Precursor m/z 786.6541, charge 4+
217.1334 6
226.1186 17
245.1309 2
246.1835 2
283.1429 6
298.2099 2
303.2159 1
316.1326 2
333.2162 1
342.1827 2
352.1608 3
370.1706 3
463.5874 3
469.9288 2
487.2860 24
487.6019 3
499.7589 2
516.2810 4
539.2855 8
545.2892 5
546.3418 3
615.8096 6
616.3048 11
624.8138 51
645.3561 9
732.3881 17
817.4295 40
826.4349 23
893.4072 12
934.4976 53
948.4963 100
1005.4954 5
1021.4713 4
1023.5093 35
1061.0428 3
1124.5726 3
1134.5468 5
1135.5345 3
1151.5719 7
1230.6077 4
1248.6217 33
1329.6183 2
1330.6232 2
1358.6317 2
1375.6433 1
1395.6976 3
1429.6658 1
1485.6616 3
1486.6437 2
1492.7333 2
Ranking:
- GRKPGAGRNPGTAVSASSPFPQGSFSGTPGSVK - 90%
Modifications: none | Molecular formula: C135H215N43O44 | Precursor mass error: -1.1 ppm | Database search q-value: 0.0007 | Source protein: Protein AF-10 (Mllt10, O54826) | Location: 329-361 | Organism: Mus musculus | Observed mass: 3142.587 Da
Peak identities: int(PQ) at 226.1186, y2 at 246.1835, y3 at 333.2162, int(PFP) at 342.1827, int(NPGT) at 370.1706, y5 at 487.2860, b11-NH3 2+ at 516.2810, y13-H2O 2+ at 615.8096, y13-NH3 2+ at 616.3048, y13 2+ at 624.8138, y7 at 645.3561, y8 at 732.3881, b18-H2O 2+ at 817.4295, b18 2+ at 826.4349, b20 2+ at 948.4963, y11-H2O at 1005.4954, y11 at 1023.5093, b22 2+ at 1061.0428, b24-NH3 2+ at 1124.5726, y12-NH3 at 1134.5468, y12 at 1151.5719, y13-H2O at 1230.6077, y13 at 1248.6217, y14 at 1395.6976, y15 at 1492.7333

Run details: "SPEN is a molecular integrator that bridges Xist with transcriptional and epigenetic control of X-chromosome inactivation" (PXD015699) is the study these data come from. Origin (species): Mus musculus. The digest was prepared with trypsin. Peptides were fragmented with HCD and the spectra were recorded on Q Exactive HF-X.